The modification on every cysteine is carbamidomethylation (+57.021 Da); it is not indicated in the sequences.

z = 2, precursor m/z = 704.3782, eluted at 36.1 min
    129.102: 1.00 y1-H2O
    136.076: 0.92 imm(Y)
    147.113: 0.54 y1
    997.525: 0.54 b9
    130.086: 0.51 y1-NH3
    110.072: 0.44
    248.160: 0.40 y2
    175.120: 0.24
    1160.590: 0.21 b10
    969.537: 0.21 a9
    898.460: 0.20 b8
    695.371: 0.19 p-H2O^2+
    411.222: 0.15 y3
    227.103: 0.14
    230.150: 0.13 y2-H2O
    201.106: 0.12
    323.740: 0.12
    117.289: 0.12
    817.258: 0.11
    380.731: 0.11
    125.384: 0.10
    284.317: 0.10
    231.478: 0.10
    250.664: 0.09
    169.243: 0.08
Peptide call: (+42.01)-TETIRPASVYTK
Reliability: toss-up, 40%
Precursor neutral mass: 1406.742 Da

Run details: Organism of origin: Homo sapiens. Sample details: run type: fraction series; material: kidney cortex biopsy, pooled; fraction: gel slice 11. Enzyme used for proteolysis: trypsin. These spectra were measured on Q Exactive HF.